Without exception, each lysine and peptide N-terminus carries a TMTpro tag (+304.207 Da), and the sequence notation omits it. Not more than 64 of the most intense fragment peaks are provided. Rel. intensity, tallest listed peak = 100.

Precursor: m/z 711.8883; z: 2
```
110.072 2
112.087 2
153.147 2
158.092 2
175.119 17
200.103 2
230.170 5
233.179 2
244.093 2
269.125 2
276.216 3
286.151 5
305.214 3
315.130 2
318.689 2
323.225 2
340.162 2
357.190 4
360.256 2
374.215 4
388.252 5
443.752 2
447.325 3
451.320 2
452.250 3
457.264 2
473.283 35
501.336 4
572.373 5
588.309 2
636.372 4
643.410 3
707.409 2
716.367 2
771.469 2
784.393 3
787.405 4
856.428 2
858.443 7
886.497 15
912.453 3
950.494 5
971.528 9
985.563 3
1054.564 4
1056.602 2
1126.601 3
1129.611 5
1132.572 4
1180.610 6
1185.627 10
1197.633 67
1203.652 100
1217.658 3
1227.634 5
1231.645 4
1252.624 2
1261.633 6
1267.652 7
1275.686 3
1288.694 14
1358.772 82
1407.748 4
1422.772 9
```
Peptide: M[+15.9949]LAAQDVAQR 99%
PTMs: oxidation on M1
Formula: C53[13C]7H104N16[15N]2O19S
Theoretical neutral mass: 1421.7621 Da
Share of listed intensity explained: 29%
Bonds covered: 8 of 9
Precursor neutral mass: 1421.762 Da
Specificity: one end was not made by the enzyme
Residues the ladder does not order: A8-Q9
Assignments:
```
110.072 2 = none
112.087 2 = imm R-17
153.147 2 = none
158.092 2 = y1-17
175.119 17 = y1
200.103 2 = none
230.170 5 = none
233.179 2 = none
244.093 2 = none
269.125 2 = none
276.216 3 = none
286.151 5 = y2-17
305.214 3 = intact tag
315.130 2 = int AQD
318.689 2 = none
323.225 2 = none
340.162 2 = none
357.190 4 = y3-17
360.256 2 = none
374.215 4 = y3
388.252 5 = none
443.752 2 = none
447.325 3 = none
451.320 2 = none
452.250 3 = b1
457.264 2 = none
473.283 35 = y4
501.336 4 = b2-64
572.373 5 = b3-64
588.309 2 = y5
636.372 4 = b3
643.410 3 = b4-64
707.409 2 = b4
716.367 2 = y6
771.469 2 = b5-64
784.393 3 = none
787.405 4 = y7
856.428 2 = none
858.443 7 = y8
886.497 15 = b6-64
912.453 3 = none
950.494 5 = b6
971.528 9 = y9
985.563 3 = b7-64
1054.564 4 = none
1056.602 2 = b8-64
1126.601 3 = none
1129.611 5 = none
1132.572 4 = none
1180.610 6 = none
1185.627 10 = none
1197.633 67 = none
1203.652 100 = none
1217.658 3 = none
1227.634 5 = none
1231.645 4 = none
1252.624 2 = none
1261.633 6 = none
1267.652 7 = none
1275.686 3 = none
1288.694 14 = none
1358.772 82 = none
1407.748 4 = none
1422.772 9 = p
```

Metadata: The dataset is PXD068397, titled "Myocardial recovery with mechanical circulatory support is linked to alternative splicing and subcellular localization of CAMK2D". This one is from Homo sapiens. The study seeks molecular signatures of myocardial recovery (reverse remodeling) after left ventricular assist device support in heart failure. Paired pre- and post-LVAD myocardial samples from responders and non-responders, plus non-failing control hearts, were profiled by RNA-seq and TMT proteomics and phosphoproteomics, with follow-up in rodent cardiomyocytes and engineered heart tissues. Peptides were generated by digestion with trypsin. The mass spectrometer was Q Exactive HF-X. Fragment m/z values are singly charged equivalents where a charge could be assigned, and as recorded otherwise.